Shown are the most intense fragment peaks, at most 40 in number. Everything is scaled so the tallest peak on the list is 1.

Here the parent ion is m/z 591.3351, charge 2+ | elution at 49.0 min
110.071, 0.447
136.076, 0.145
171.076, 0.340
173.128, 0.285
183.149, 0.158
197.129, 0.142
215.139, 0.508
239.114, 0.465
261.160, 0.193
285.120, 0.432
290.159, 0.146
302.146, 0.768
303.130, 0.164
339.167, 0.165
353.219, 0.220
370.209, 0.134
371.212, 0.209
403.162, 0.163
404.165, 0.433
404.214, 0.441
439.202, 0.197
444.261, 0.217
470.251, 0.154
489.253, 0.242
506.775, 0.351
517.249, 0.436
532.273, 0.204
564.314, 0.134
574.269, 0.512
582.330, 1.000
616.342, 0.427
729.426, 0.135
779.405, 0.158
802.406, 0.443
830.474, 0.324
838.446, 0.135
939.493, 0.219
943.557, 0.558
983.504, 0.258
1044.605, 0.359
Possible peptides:
#1 HTLTLPSSGLR (prob. 0.99)
Explained intensity: 30% | Bond coverage: 5 of 10 | Protein: Inhibin beta E chain (INHBE, P58166) | Location: 169-179 | Taxon: Homo sapiens | Specificity: one end was not made by the enzyme
Peak identities:
110.071, 0.447 [immonium H]
136.076, 0.145 [none]
171.076, 0.340 [none]
173.128, 0.285 [none]
183.149, 0.158 [none]
197.129, 0.142 [none]
215.139, 0.508 [none]
239.114, 0.465 [b2]
261.160, 0.193 [none]
285.120, 0.432 [none]
290.159, 0.146 [none]
302.146, 0.768 [none]
303.130, 0.164 [none]
339.167, 0.165 [none]
353.219, 0.220 [none]
370.209, 0.134 [none]
371.212, 0.209 [none]
403.162, 0.163 [none]
404.165, 0.433 [none]
404.214, 0.441 [none]
439.202, 0.197 [none]
444.261, 0.217 [none]
470.251, 0.154 [none]
489.253, 0.242 [none]
506.775, 0.351 [none]
517.249, 0.436 [none]
532.273, 0.204 [none]
564.314, 0.134 [none]
574.269, 0.512 [none]
582.330, 1.000 [precursor-H2O^2]
616.342, 0.427 [y6]
729.426, 0.135 [y7]
779.405, 0.158 [none]
802.406, 0.443 [none]
830.474, 0.324 [y8]
838.446, 0.135 [none]
939.493, 0.219 [none]
943.557, 0.558 [y9]
983.504, 0.258 [none]
1044.605, 0.359 [y10]

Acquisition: The sample is from Homo sapiens. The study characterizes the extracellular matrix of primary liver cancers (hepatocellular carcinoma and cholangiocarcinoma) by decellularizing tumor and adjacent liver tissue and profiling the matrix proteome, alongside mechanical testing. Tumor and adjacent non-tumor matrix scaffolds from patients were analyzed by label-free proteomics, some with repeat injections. Proteolytic enzyme: trypsin. MS instrument: Orbitrap Fusion Lumos | fragmentation: HCD.